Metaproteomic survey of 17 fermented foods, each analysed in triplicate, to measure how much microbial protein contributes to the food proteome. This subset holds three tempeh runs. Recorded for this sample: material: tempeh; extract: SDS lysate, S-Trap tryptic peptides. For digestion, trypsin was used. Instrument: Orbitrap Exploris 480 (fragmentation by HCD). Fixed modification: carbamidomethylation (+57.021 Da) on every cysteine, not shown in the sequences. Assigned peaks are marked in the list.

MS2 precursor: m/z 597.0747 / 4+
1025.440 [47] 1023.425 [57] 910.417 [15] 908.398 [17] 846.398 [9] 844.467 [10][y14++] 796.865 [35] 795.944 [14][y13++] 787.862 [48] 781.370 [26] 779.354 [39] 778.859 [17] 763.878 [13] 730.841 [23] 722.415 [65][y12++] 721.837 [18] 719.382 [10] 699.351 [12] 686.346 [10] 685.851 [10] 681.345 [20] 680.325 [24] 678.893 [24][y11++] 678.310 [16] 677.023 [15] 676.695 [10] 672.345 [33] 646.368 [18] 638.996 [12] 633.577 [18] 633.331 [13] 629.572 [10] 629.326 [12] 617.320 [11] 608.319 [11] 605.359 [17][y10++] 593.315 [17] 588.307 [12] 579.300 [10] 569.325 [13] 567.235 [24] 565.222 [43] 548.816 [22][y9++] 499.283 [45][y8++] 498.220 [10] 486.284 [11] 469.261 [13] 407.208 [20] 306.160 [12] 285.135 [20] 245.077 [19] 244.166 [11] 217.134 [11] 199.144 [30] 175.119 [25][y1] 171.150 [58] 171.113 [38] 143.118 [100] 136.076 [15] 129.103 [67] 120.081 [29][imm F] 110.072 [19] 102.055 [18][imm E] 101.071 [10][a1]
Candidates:
- QVKNNNPFSFLVPPKESQRR: fairly confident
Modified residues: none; Elemental formula: C106H169N33O30; Monoisotopic mass: 2384.2713 Da; Error: -0.7 ppm; Matched intensity: 19%; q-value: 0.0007; Order not fixed by the main ion series: Q1-N6, P13-R19